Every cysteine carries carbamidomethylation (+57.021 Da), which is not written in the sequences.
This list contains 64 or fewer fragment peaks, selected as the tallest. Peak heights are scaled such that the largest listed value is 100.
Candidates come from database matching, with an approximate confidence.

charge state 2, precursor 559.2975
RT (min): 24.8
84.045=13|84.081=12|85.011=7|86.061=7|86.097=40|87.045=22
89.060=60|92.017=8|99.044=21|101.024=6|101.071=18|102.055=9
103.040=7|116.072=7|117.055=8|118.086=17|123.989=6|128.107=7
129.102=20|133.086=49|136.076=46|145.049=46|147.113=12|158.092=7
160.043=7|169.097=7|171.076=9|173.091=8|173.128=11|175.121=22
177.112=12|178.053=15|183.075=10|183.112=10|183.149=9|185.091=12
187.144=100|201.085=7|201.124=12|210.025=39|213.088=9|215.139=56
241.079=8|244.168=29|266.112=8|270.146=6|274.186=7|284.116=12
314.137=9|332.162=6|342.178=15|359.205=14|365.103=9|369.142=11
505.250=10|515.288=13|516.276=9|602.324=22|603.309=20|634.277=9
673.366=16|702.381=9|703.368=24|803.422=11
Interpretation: (+42.01)-TSTLASGVPSR [85%]
Calculated monoisotopic mass: 1116.5775 Da
Precursor mass error: +2.6 ppm
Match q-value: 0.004
Peak assignments:
86.097: immonium L/I
116.072: a(1)
158.092: y(1)-NH3
175.121: y(1)
213.088: b(2)-H2O
314.137: b(3)-H2O
342.178: y(3)-NH3
359.205: y(3)
515.288: y(5)
516.276: b(5)
602.324: y(6)
603.309: b(6)
673.366: y(7)

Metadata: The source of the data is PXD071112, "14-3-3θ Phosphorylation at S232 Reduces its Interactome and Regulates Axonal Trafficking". Material from Mus musculus was analysed. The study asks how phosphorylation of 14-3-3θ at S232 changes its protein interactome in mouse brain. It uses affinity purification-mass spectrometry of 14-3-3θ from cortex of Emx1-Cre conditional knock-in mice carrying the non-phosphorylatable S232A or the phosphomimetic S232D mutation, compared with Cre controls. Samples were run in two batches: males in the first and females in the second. enzyme=trypsin. The spectra come from LTQ Orbitrap Velos, and fragmentation was by HCD.